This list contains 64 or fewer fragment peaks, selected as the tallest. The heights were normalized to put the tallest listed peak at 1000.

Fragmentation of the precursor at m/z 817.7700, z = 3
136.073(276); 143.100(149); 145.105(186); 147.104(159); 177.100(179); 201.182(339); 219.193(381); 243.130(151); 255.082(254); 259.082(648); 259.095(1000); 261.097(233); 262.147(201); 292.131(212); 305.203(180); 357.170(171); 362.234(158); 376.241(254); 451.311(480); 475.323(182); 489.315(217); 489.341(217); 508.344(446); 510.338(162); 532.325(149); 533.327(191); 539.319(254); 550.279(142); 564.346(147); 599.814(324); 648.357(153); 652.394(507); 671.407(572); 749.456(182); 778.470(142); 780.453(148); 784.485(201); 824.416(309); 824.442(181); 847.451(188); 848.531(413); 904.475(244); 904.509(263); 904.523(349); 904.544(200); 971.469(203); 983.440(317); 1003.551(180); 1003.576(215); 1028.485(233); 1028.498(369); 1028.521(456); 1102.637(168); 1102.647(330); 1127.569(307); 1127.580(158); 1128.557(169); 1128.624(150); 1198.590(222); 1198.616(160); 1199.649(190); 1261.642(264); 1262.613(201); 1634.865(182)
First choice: [iTRAQ8plex]-GTTMEFGVALVEQLYGK[iTRAQ8plex] [99%]
PTMs: an iTRAQ 8-plex tag on the N-terminus and an iTRAQ 8-plex tag on K17
Theoretical neutral mass: 2450.3341 Da
Backbone bonds with an ion: 10 of 16
Observed mass: 2450.288 Da
Specificity: one end was not made by the enzyme
Explained peaks: 451.311: y1; 508.344: y2; 671.407: y3; 784.485: y4; 362.234: b1; 824.416: b5; 971.469: b6; 1028.498: b7; 1127.569: b8; 1198.616: b9; 136.073: imm(Y)

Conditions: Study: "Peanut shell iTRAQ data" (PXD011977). The biological material was derived from Arachis hypogaea. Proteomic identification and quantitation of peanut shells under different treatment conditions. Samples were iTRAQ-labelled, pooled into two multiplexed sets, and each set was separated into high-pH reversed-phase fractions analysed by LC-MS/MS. Sample conditions: run type: fraction series; material: shell; extract: high-pH reversed-phase peptide fraction; itraq channels: mixed treatment conditions. Proteolysis was carried out with trypsin. Analysis was carried out on TripleTOF 5600.